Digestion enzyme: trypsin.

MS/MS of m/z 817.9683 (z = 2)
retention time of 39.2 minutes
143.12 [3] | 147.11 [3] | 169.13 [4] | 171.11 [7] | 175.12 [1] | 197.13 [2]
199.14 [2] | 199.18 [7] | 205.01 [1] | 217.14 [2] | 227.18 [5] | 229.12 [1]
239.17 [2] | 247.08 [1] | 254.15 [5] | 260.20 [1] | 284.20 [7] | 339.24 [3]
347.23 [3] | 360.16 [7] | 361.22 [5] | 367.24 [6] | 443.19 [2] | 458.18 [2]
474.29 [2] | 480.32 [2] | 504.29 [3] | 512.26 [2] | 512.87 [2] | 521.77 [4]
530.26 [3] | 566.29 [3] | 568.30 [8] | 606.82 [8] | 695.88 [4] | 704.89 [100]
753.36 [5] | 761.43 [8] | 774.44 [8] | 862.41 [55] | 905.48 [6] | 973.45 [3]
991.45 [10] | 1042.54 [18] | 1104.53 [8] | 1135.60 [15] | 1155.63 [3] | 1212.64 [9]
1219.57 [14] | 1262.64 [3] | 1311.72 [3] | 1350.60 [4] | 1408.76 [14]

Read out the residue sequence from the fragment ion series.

For precursor m/z 817.9683 and charge 2+: neutral mass 1633.922 Da.

y ions in order from the C-terminus, measured from water plus a proton (19.018):
y1 147.11: +128.09 = K
y2 260.20: +113.09 = L/I
y3 347.23: +87.03 = S
y? 774.44: +427.21 = a gap, not read here
y? 905.48: +131.04 = M
y? 1042.54: +137.06 = H
y? 1155.63: +113.09 = L/I
y? 1212.64: +57.01 = G
y? 1408.76: +196.12 = a mass that would fit P + V
From the last y ion to the whole peptide (MH+): 226.17 = perhaps L/I + L/I

b ions, from the N-terminus, starting at a proton (1.007):
b2 227.18: +226.17 = perhaps L/I + L/I
b? 480.32: +253.14 = a mass that would fit P + R

Together the steps give <gap 226.17><gap 196.12>GLHM<gap 427.21>SLK, with each open stretch written as its mass. Leu and Ile weigh the same, so both are written L.

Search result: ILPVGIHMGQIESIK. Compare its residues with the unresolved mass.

226.17 = IL (calculated 226.168)
196.12 = PV (calculated 196.121)
427.21 = GQIE (calculated 427.207)
The whole peptide comes to 1633.923 Da, against 1633.922 measured.

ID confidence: confident, 99%
Assignments:
- 143.12: GI-28 internal
- 147.11: y_1
- 169.13: PV-28 internal
- 171.11: GI internal
- 197.13: PV internal
- 199.18: a_2
- 227.18: b_2
- 254.15: PVG internal
- 260.20: y_2
- 347.23: y_3
- 367.24: LPVG internal
- 480.32: b_5
- 504.29: PVGIH internal
- 521.77: y_9^2
- 606.82: y_11^2
- 695.88: y_13-18^2
- 704.89: y_13^2
- 761.43: y_14^2
- 774.44: y_7
- 905.48: y_8
- 1042.54: y_9
- 1155.63: y_10
- 1212.64: y_11
- 1408.76: y_13